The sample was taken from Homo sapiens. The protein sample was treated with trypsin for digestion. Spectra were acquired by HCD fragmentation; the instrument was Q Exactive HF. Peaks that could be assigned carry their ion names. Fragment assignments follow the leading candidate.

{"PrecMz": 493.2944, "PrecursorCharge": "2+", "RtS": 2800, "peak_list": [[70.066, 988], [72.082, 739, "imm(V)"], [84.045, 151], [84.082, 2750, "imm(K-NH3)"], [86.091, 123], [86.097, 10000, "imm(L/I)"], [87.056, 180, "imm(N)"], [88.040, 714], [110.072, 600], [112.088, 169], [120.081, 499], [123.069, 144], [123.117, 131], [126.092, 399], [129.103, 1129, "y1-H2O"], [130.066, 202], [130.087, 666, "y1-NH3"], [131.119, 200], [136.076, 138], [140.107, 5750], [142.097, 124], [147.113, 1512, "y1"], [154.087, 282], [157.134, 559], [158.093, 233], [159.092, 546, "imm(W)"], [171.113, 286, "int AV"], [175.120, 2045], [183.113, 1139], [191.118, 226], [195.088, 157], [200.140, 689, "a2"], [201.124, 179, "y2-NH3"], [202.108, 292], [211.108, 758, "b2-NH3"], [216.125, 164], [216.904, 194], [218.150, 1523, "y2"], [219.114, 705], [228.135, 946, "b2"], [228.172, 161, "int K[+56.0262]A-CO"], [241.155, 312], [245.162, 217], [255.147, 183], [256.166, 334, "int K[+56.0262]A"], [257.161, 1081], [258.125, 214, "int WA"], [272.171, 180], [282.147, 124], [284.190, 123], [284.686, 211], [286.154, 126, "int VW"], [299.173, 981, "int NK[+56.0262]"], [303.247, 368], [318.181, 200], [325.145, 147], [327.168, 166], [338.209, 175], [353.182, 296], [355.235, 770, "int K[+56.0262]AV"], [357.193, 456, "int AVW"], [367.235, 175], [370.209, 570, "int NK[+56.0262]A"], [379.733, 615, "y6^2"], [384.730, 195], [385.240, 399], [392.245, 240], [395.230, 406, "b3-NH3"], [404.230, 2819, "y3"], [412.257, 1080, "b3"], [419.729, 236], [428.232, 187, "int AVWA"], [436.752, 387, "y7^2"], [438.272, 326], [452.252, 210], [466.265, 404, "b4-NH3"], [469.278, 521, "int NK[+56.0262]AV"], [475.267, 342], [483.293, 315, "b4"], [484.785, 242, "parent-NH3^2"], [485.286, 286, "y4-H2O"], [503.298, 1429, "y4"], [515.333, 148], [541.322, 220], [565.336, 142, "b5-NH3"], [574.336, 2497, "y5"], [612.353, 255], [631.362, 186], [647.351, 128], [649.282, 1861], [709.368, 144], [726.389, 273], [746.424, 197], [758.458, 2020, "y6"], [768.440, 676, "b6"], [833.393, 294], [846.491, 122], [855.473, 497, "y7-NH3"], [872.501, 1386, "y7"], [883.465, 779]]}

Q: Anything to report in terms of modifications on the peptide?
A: Yes, it bears propionylation on K3.

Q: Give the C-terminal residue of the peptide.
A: K, lysine.

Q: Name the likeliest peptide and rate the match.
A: LNK[+56.0262]AVWAK, strong, 90%

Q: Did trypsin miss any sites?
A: No.

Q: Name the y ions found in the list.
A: y1, y2, y3, y4, y5, y6 and y7.

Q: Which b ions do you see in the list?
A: b2, b3, b4 and b6.